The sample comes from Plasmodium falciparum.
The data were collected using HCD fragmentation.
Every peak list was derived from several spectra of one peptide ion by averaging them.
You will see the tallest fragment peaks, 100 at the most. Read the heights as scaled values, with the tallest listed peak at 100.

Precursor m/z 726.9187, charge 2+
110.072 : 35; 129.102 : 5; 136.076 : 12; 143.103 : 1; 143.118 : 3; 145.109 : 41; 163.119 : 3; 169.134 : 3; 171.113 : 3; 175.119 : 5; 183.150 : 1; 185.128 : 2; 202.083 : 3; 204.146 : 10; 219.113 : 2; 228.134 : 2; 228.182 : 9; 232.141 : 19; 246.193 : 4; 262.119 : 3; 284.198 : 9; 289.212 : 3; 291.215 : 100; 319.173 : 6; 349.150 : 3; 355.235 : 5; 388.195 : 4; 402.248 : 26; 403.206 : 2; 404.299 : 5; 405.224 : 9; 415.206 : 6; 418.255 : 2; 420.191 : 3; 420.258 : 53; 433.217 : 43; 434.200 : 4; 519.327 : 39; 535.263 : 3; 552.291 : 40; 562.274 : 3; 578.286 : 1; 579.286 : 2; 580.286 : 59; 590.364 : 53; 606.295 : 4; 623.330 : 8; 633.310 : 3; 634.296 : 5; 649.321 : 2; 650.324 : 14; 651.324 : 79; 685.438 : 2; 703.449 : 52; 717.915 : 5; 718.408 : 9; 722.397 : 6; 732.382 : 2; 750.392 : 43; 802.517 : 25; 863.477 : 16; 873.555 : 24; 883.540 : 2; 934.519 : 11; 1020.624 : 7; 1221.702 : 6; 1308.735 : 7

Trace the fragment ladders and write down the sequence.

The precursor has m/z 726.9187 and charge 2+, which gives a neutral mass of 1451.823 Da.

The y series goes from the C-terminus, and its starting value is water plus a proton (19.018):
y1 291.215: +272.197 = K(+144.10)
y2 420.258: +129.043 = E
y3 519.327: +99.069 = V
y4 590.364: +71.037 = A
y5 703.449: +113.085 = L/I
y6 802.517: +99.068 = V
y7 873.555: +71.038 = A
y8 1020.624: +147.069 = F
y10 1221.702: +201.078 = tentatively N + S, order unknown
Subtracting the last y ion from MH+: 231.13 = S with the terminal +144.10

With a proton (1.007) as the starting point, the b ladder from the N-terminus reads:
b1 232.141: +231.134 = S with the terminal +144.10
b2 319.173: +87.032 = S
b3 433.217: +114.044 = N
b4 580.286: +147.069 = F
b5 651.324: +71.038 = A
b6 750.392: +99.068 = V
b7 863.477: +113.085 = L/I
b8 934.519: +71.042 = A
MH+ less water exceeds the last b ion by 500.30, corresponding to an open gap

It matches [iTRAQ4plex]-SSNFAVLAVEK[iTRAQ4plex], which is 1451.823 Da by calculation. The masses do not tell L from I, so that choice is not read from the ladders.

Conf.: 0.99
Peak labels: y1 291.215, b5 651.324, b4 580.286, y4 590.364, y2 420.258, y5 703.449, b3 433.217, b6 750.392, tag ion 145.109, a4 552.291, y3 519.327, y2-H2O 402.248, y6 802.517, y7 873.555, b1 232.141, b7 863.477, b8 934.519, a1 204.146, internal AVL 284.198, a3 405.224, precursor-NH3^2+ 718.408, a5 623.330, y8 1020.624, b3-H2O 415.206, a6 722.397, b2 319.173, y10 1221.702, internal AVLA 355.235, b5-NH3 634.296, precursor-H2O^2+ 717.915, internal SNFA 420.191, b5-H2O 633.310, b4-H2O 562.274, internal SN 202.083, internal AV-CO 143.118, internal SNF 349.150, internal NF 262.119, internal AV 171.113, internal LA 185.128, y5-H2O 685.438, internal FA 219.113, b6-H2O 732.382